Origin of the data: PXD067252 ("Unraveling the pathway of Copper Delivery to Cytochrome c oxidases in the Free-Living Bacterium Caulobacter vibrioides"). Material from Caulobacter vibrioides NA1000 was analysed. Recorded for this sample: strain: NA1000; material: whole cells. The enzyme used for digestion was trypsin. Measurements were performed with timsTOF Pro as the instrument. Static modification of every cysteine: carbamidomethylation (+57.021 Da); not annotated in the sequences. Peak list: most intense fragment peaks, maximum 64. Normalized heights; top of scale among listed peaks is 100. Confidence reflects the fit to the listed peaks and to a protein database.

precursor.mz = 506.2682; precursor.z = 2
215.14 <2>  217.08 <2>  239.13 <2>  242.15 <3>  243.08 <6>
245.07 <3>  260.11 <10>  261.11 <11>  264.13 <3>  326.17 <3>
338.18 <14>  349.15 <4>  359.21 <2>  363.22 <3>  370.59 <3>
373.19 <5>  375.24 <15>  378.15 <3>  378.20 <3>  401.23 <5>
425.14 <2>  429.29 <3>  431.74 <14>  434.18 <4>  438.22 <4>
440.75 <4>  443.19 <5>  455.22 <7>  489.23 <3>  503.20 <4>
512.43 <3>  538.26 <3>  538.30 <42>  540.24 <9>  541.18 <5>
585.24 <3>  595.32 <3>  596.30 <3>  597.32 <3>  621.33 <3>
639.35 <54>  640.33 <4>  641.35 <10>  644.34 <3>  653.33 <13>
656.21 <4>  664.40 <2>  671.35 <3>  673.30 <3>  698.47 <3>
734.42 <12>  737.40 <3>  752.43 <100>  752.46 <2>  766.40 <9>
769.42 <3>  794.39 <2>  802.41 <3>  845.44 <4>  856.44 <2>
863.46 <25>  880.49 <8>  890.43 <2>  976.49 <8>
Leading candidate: MQLTYTVR (confidence 99%)
Mass error: -0.1 ppm
Share of listed intensity explained: 60%
Bonds covered: 5 of 7
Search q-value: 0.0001
Precursor neutral mass: 1010.522 Da
Marked peaks: 215.14 (int. LT); 242.15 (int. QL); 243.08 (b2-NH3); 260.11 (b2); 373.19 (b3); 375.24 (y3); 378.20 (int. LTY); 431.74 (y7-H2O(2+)); 440.75 (y7(2+)); 538.30 (y4); 621.33 (y5-H2O); 639.35 (y5); 734.42 (y6-H2O); 752.43 (y6); 863.46 (y7-NH3); 880.49 (y7)